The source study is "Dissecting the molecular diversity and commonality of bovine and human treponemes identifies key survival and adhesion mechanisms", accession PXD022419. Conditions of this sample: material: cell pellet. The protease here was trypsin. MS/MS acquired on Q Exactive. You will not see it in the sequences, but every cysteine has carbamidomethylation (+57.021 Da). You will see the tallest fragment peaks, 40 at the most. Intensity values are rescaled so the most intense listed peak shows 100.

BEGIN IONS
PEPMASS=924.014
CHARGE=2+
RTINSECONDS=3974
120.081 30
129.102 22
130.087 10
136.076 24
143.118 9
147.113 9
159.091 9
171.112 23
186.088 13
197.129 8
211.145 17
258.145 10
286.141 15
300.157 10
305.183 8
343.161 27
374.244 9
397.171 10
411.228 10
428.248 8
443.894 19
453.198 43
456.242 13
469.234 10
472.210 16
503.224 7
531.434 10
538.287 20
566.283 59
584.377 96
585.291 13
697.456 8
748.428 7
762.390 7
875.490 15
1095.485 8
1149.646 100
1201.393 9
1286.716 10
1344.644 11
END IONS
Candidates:
* GDLGIEIPPEEIPLVQK (prob. 99%)
Mods: none
Elemental formula: C84H139N19O27
Share of listed intensity explained: 66%
Precursor neutral mass: 1846.013 Da
Marked peaks: 1149.646 y10, 584.377 y5, 566.283 int PPEEI, 453.198 int PPEE, 343.161 b4, 171.112 int LG, 129.102 y1-H2O, 211.145 int IP, 286.141 b3, 585.291 b6, 456.242 b5, 300.157 int GIE, 258.145 a3, 130.087 y1-NH3, 374.244 y3, 143.118 int LG-CO, 147.113 y1, 697.456 y6, 428.248 a5